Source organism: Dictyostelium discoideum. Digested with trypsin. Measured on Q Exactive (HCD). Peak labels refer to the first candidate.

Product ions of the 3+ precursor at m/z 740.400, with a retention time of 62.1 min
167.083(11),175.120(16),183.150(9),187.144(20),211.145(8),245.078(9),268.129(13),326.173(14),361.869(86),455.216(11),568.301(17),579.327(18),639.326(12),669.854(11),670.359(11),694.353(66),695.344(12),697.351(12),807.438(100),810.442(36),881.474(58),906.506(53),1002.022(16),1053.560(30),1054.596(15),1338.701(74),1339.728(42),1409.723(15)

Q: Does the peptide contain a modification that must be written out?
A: None to report.

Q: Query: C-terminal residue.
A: R, that is, arginine.

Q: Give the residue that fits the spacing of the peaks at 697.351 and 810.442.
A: The spacing comes out at 113.091. That corresponds to leucine or isoleucine (L/I), residue mass 113.084.

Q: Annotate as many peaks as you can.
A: y(1) at 175.120, y(4) at 579.327, y(5) at 694.353, y(6) at 807.438, y(7) at 906.506, y(8) at 1053.560, y(11) at 1338.701, y(11)^2 at 669.854, y(12) at 1409.723, b(5) at 568.301, b(6) at 697.351, b(7) at 810.442, b(8) at 881.474, PL-CO internal at 183.150, PL internal at 211.145, DE internal at 245.078, PLD internal at 326.173, PLDE internal at 455.216, y(11)^2 iso1 at 670.359

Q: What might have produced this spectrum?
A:
1. KNPLDELAPSTFVLDEFKR: 0.99

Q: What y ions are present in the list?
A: y1, y4, y5, y6, y7, y8, y11 and y12.